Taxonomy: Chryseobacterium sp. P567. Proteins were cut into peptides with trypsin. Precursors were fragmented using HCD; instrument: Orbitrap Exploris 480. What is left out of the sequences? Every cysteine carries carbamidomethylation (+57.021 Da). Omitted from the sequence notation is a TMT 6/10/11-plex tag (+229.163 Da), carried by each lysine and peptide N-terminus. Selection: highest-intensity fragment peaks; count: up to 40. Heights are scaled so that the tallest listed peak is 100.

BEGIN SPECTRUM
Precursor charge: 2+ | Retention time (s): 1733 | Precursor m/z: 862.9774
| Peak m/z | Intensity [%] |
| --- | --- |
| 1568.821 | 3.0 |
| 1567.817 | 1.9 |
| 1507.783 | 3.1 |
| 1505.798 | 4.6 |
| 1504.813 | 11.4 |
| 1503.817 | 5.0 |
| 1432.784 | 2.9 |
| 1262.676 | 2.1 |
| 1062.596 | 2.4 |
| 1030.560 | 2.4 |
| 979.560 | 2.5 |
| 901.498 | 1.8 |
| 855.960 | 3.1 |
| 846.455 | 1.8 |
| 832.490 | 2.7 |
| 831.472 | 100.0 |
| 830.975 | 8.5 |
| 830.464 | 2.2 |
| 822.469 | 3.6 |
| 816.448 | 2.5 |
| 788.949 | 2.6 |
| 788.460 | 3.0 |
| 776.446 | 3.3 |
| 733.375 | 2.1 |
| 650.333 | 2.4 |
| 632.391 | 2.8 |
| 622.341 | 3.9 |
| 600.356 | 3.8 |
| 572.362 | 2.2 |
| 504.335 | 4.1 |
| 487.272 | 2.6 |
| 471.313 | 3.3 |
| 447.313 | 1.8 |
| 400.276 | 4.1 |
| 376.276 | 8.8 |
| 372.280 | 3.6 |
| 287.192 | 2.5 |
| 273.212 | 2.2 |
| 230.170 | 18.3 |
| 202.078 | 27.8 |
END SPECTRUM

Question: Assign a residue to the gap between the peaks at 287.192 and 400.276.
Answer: A difference of 113.084 is observed; it matches leucine or isoleucine (L/I), residue mass 113.084.

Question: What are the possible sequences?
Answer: GIAEM(ox)FAQQGAK (secure, 99%)

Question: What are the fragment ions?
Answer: 376.276 is y1, 447.313 is y2, 504.335 is y3, 632.391 is y4, 287.192 is b1, 400.276 is b2, 471.313 is b3, 600.356 is b4, 830.464 is b6-CH4SO, 901.498 is b7-CH4SO, 372.280 is a2, 572.362 is a4, 830.975 is p-CH4SO++, 230.170 is cleaved tag

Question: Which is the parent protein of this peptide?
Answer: 3-oxoacyl-[acyl-carrier-protein] reductase (fabG, A0A1Z3W666, Chryseobacterium indologenes), residues 21 to 32.